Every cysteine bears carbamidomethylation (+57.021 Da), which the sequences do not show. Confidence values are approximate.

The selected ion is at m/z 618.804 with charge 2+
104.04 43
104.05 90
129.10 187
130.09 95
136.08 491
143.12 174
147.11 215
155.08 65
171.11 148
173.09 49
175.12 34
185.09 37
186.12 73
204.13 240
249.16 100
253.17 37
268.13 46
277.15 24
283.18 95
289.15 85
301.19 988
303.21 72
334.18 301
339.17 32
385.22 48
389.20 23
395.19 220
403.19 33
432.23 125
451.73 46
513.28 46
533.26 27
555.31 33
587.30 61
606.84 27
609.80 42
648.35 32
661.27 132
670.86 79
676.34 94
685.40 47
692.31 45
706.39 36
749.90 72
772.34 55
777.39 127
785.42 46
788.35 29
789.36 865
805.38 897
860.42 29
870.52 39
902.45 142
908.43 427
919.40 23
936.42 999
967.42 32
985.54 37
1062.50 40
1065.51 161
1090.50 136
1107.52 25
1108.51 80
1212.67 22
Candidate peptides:
* IRDQYEMPGK [0.99]
Mods: none
Formula: C53H85N15O17S
Monoisotopic mass: 1235.5969 Da
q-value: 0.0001
Source protein: Titin (TTN, Q8WZ42)
Neutral mass: 1235.593 Da
Order taken from the database: I1-R2
Explained peaks: 104.05 M immonium | 129.10 y1-H2O | 130.09 y1-NH3 | 136.08 Y immonium | 147.11 y1 | 155.08 int(PG) | 186.12 y2-H2O | 204.13 y2 | 253.17 b2-NH3 | 283.18 y3-H2O | 301.19 y3 | 385.22 b3 | 403.19 b6++ | 432.23 y4 | 513.28 b4 | 609.80 parent-H2O++ | 648.35 a5 | 676.34 b5 | 777.39 a6 | 788.35 b6-NH3 | 805.38 b6 | 908.43 a7 | 919.40 b7-NH3 | 936.42 b7 | 967.42 y8 | 1062.50 a9 | 1090.50 b9

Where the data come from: Taxonomy: Homo sapiens. Sample conditions: material: right atrium biopsy; clinical group: mitral valve regurgitation; fraction: 12. Proteins were subjected to digestion with trypsin. The fragmentation method was HCD, and the measurements were made on Q Exactive.